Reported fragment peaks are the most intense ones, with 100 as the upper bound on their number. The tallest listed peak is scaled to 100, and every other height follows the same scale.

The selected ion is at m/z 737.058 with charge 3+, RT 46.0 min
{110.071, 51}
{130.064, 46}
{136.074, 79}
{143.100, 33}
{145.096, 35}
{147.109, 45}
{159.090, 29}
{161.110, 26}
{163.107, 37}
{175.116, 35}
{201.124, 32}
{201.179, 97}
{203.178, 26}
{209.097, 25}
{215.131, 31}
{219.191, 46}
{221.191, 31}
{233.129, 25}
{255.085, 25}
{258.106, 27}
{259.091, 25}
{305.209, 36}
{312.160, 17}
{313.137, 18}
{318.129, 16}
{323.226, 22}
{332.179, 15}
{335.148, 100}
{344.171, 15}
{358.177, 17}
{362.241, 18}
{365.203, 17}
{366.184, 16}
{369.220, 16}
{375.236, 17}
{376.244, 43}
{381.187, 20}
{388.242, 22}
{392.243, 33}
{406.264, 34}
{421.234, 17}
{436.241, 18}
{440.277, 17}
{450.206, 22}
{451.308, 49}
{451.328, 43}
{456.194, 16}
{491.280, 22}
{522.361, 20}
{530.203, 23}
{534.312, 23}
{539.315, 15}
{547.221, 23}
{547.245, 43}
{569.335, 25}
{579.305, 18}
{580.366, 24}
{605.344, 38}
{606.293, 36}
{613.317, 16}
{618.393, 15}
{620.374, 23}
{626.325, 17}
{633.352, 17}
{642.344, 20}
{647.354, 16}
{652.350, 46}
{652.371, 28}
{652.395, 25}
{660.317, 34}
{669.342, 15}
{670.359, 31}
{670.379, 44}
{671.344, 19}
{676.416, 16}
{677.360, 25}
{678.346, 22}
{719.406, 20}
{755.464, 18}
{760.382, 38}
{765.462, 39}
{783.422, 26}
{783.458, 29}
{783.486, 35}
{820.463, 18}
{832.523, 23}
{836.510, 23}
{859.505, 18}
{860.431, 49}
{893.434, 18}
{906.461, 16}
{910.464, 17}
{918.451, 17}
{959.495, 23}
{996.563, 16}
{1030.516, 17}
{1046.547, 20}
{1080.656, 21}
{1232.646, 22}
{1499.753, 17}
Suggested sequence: (itraq8)-TYTLPPWSVSILPDC(cam)R
ID confidence: very strong, 99%
PTMs: an iTRAQ 8-plex tag on the N-terminus and carbamidomethylation on C15 | Cleavages seen: 10 of 15 | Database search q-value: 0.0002 | Protein match: Beta-galactosidase (Ahy_B03g068786, A0A445AAT1) | Residues: 515-530 | Protein's organism: Arachis hypogaea | Measured neutral mass: 2208.152 Da
Ions assigned: 136.07 is immonium Y, 159.09 is immonium W, 175.12 is y1, 318.13 is y2-17, 335.15 is y2, 406.26 is b1, 530.20 is y4-17, 547.22 is y4, 652.37 is b3-18, 660.32 is y5, 670.36 is PWSVSI internal, 670.38 is b3, 755.46 is a4, 783.46 is b4, 860.43 is y7, 959.50 is y8, 1046.55 is y9, 1232.65 is b8-18

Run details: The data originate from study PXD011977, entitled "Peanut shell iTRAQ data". The sample is from Arachis hypogaea. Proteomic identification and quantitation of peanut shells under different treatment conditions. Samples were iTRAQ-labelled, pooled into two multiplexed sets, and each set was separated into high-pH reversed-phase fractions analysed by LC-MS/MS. Experimental condition: run type: fraction series; material: shell; extract: high-pH reversed-phase peptide fraction; itraq channels: mixed treatment conditions. The protease here was trypsin. Instrument used: TripleTOF 5600.